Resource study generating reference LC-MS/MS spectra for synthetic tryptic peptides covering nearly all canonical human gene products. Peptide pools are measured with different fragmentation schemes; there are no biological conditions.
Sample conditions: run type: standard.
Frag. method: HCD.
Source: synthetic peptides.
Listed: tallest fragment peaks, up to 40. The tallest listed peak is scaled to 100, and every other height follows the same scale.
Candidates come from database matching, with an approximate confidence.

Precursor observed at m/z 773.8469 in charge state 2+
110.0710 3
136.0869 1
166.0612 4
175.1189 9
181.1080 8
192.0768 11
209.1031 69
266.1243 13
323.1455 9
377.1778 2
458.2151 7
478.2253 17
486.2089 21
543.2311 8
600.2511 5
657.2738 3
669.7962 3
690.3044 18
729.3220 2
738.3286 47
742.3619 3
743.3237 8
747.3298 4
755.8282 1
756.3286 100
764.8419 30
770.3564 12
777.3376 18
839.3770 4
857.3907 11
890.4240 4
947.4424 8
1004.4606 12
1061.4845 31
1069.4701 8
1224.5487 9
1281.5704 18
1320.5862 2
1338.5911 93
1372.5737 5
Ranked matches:
1. AHGGYGGGLSPDTSDR (high, 99%)
Elemental formula: C63H95N21O25
Calculated monoisotopic mass: 1545.6808 Da
Error: -1.0 ppm
Matched intensity: 80%
Bonds covered: 13 of 15
Peaks accounted for: immonium H (110.07) | y1 (175.12) | a2 (181.11) | b2 (209.10) | b3 (266.12) | b4 (323.15) | y3 (377.18) | a5 (458.22) | y4 (478.23) | b5 (486.21) | b6 (543.23) | b7 (600.25) | b8 (657.27) | y14(2+) (669.80) | y6 (690.30) | y15-18(2+) (729.32) | y15(2+) (738.33) | a9 (742.36) | parent-18(2+) (764.84) | b9 (770.36) | y7 (777.34) | b10-18 (839.38) | b10 (857.39) | y8 (890.42) | y9 (947.44) | y10 (1004.46) | y11 (1061.48) | b12 (1069.47) | y12 (1224.55) | y13 (1281.57) | y14-18 (1320.59) | y14 (1338.59) | b15 (1372.57)